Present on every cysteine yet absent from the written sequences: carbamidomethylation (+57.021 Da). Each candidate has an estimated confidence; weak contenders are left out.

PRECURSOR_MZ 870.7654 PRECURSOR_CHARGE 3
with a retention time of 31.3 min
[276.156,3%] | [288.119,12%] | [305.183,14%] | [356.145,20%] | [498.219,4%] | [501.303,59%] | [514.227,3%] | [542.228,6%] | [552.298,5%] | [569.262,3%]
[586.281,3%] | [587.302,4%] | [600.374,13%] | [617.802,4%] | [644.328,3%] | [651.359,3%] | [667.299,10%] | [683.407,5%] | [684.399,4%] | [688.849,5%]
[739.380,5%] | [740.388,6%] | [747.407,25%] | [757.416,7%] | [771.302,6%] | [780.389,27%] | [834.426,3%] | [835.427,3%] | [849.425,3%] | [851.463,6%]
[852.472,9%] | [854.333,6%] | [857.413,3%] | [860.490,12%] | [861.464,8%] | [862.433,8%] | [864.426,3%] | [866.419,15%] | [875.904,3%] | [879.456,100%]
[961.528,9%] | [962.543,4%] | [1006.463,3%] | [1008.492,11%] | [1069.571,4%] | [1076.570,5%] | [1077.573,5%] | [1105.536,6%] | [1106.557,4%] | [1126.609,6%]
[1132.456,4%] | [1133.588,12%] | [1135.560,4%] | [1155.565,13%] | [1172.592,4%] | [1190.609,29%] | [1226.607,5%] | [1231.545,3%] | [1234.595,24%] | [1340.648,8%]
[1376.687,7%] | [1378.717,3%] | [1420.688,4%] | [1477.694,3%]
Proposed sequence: DLATHELVPEEWGGDTIM[Oxidation]VPVSAK
Match probability: 0.99
Calculated mass: 2609.2683 Da
Explained intensity: 69%
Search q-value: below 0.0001
Source protein: Translation initiation factor IF-2 (infB, Q1DAM6)
Location: 694-717
Protein's organism: Myxococcus xanthus
Measured neutral mass: 2609.274 Da
Residues the ladder does not order: D1-E6, P9-E11, D15-T16, P20-V21, S22-K24
Peak identities:
mz,ion
305.18,y3
356.15,internal PEE
501.30,y5
542.23,internal PEEW
600.37,y6
617.80,b11++
667.30,b6
683.41,y7-CH4SO
688.85,y13++
747.41,y7
780.39,b7
849.43,precursor-CH4SO+++
851.46,a8
857.41,y16-H2O++
860.49,y8
866.42,y16++
875.90,b16++
879.46,b8
1076.57,y10
1077.57,y10 M+1
1126.61,y12-CH4SO
1133.59,y11
1172.59,y12-H2O
1190.61,y12
1234.60,b11
1376.69,y13
1420.69,b12
1477.69,b13

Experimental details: The biological material was derived from Myxococcus xanthus DK 1622. Sample conditions: strain: DK1622 background; material: cells. Proteolytic enzyme: trypsin. MS/MS on Orbitrap Exploris 480, fragmentation by HCD.